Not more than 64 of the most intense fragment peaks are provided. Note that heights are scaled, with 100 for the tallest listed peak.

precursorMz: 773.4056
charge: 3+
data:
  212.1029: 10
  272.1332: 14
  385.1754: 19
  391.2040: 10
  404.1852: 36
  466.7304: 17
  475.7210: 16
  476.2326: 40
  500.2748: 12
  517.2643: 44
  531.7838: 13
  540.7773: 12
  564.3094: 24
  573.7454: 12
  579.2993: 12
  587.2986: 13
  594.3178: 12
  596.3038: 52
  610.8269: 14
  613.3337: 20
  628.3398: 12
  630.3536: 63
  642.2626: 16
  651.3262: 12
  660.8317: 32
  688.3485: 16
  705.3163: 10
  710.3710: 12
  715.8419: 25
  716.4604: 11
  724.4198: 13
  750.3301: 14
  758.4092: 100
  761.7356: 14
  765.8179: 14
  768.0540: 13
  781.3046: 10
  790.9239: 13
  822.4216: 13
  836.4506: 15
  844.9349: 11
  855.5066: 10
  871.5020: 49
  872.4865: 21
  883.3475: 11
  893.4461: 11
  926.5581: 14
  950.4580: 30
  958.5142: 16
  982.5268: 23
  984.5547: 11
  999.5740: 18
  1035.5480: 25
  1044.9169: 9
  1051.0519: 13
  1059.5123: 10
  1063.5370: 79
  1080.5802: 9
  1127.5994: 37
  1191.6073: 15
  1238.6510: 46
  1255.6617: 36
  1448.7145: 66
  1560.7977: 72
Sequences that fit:
- PGVHETLSEIQQQLQLLDNR (0.99)
Modifications: none
Precursor error: -3.3 ppm
Matched intensity: 61%
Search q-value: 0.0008
Species: Mus musculus
Order not fixed by the main ion series: P1-H4, E5-E9, D18-R20
Matched peaks: 272.13 y2-17, 391.20 b4, 404.19 y3, 466.73 b9-18^2, 500.27 y8^2, 517.26 y4, 564.31 y9^2, 587.30 b11-18^2, 596.30 b11^2, 613.33 y5-17, 628.34 y10^2, 630.35 y5, 651.33 b12-18^2, 715.84 b13-17^2, 758.41 y6, 844.93 b15^2, 871.50 y7, 950.46 b9, 982.53 y8-17, 999.57 y8, 1035.55 a10, 1063.54 b10, 1127.60 y9, 1191.61 b11, 1238.65 y10-17, 1255.66 y10, 1560.80 b14

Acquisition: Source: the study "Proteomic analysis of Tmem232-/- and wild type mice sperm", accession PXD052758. This one is from Mus musculus. Conditions of this sample: material: sperm from caudal epididymis; time: 8 weeks old; multiplexed genotypes: Tmem232 knockout and wild type. The peptides come from proteins digested with trypsin. Instrument = timsTOF Pro. Fragment m/z values are singly charged equivalents where a charge could be assigned, and as recorded otherwise.